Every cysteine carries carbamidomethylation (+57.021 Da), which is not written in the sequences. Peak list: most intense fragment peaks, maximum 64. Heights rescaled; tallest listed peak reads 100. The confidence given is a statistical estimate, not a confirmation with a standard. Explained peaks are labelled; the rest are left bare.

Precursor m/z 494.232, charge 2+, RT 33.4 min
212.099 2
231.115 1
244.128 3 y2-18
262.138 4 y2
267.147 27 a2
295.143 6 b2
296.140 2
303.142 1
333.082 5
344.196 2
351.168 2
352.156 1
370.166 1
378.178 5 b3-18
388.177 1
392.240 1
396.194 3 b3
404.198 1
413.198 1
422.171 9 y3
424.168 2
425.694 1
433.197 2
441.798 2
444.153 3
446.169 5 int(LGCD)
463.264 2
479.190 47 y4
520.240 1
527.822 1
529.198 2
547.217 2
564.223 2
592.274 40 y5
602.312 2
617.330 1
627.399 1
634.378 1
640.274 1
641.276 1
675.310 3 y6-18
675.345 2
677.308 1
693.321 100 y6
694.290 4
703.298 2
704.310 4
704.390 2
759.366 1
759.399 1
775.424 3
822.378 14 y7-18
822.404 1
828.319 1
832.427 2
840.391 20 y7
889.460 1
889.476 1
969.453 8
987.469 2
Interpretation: FFTLGCDK
How sure: very strong, 99%
Modified residues: only the fixed ones
Formula: C45H66N10O13S
Theoretical neutral mass: 986.4532 Da
Matched intensity: 76%
Bonds covered: 6 of 7
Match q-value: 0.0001
Protein's organism: Caulobacter vibrioides
Residues whose order the peaks leave open: D7-K8

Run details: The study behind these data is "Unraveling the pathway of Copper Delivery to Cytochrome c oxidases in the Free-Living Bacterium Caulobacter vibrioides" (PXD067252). The sample was taken from Caulobacter vibrioides NA1000. The sample: strain: NA1000; material: whole cells. Enzyme used for proteolysis: trypsin. Spectrometer: timsTOF Pro.